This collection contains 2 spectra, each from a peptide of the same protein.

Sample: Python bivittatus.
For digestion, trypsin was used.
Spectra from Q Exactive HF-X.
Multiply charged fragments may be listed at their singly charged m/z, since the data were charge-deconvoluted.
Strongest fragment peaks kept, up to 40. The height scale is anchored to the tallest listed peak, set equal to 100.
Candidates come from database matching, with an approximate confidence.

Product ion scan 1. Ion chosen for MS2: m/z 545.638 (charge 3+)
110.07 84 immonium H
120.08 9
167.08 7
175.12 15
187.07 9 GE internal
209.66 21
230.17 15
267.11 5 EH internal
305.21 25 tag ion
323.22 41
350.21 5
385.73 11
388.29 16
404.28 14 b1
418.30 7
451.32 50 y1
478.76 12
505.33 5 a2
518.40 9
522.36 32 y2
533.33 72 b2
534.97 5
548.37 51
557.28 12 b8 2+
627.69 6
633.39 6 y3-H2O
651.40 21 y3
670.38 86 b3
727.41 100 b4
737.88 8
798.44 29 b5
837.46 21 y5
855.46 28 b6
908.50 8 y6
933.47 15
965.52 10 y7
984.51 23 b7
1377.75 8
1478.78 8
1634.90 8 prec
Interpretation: [TMTpro]-VEHGAGEEAK[TMTpro] (0.99)

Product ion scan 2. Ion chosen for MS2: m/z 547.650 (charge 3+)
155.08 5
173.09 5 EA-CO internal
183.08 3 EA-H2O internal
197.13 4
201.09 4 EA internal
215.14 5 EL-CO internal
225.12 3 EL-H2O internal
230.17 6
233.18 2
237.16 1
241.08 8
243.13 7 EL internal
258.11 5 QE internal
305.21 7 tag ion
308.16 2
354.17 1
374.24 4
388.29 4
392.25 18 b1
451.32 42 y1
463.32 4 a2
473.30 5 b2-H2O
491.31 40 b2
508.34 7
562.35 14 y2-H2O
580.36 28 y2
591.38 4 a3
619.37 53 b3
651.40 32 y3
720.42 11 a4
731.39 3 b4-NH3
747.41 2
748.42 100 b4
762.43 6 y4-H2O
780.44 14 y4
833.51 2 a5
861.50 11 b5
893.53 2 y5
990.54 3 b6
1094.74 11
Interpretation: [TMTpro]-SVQELEAEK[TMTpro] (0.99)

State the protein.
NAD(P) transhydrogenase, mitochondrial (LOC103052898, A0A9F2NHG5).

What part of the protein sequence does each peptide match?
VEHGAGEEAK (87-96), SVQELEAEK (450-458).

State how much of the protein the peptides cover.
2% of the protein: 19 of 1082 residues.